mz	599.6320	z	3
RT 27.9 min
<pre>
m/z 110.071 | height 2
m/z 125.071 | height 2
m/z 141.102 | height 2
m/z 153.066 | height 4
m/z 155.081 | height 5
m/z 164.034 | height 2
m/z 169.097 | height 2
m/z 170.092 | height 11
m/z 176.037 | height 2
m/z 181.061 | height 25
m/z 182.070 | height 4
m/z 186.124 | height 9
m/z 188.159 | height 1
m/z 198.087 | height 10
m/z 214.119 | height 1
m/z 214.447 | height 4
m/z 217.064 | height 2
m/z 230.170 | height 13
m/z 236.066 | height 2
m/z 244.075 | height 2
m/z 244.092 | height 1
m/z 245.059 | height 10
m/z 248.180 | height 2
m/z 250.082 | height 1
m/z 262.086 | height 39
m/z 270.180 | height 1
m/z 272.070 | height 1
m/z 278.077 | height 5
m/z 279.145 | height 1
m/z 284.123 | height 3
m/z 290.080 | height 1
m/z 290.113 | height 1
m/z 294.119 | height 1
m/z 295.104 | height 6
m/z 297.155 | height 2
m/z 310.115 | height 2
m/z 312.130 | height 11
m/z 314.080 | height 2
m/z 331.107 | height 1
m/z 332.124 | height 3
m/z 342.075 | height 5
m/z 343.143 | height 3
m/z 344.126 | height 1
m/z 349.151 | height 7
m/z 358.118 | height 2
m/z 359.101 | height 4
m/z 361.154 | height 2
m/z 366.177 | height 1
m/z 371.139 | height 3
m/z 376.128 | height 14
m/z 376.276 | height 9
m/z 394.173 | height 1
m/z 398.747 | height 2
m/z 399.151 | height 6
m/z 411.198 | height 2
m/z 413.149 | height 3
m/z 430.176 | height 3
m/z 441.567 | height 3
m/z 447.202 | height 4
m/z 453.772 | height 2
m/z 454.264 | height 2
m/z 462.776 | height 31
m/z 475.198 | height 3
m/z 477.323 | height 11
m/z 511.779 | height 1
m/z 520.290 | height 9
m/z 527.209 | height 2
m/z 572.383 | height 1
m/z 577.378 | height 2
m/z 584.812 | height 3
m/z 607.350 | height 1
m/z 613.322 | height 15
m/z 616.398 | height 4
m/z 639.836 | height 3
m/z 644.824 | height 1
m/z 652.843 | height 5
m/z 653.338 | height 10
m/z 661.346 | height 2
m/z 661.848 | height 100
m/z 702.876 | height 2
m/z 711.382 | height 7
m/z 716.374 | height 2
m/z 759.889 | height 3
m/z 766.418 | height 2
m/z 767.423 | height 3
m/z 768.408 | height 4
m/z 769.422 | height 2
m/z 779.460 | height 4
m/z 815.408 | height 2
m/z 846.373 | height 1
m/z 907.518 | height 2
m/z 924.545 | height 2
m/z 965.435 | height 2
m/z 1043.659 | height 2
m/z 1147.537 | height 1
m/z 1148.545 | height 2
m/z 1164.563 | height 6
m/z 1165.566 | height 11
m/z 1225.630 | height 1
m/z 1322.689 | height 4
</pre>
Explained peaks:
  376.28 y1 +K(+229.16)
  477.32 y2 +T
  398.75 y4^2 +YR
  924.55 y5 +Q
  462.78 y5^2
  520.29 y6^2 +D
  584.81 y7^2 +E
  1225.63 y8 +G
  613.32 y8^2
  1322.69 y9 +P
  661.85 y9^2
  711.38 y10^2 +V
  768.41 y11^2 +N
  262.09 b2 +NM(+15.99)
  376.13 b3 +N
  475.20 b4 +V
  616.40 y3-NH3
  779.46 y4-NH3
  907.52 y5-NH3
  453.77 y5-H2O^2
  454.26 y5-NH3^2
  511.78 y6-NH3^2
  652.84 y9-H2O^2
  653.34 y9-NH3^2
  702.88 y10-NH3^2
  759.89 y11-NH3^2
  198.09 b2-CH4SO
  244.08 b2-H2O
  245.06 b2-NH3
  312.13 b3-CH4SO
  358.12 b3-H2O
  359.10 b3-NH3
  411.20 b4-CH4SO
  447.20 a4
  155.08 PG internal
  186.12 NV-CO internal
  214.12 NV internal
  244.09 DQ internal
  284.12 PGE internal
  361.15 M(+15.99)NV internal
  399.15 PGED internal
  527.21 PGEDQ internal
  230.17 cleaved tag
Match: NM(+15.99)NVPGEDQYRTK(+229.16) 99%
Modified residues: oxidation on M2 and a TMT 6/10/11-plex tag on K13
Elemental formula: C72[13C]4H122N21[15N]O26S
Mass error: +0.9 ppm
Bond coverage: 10 of 12
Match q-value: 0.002

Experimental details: Proteolytic enzyme: trypsin.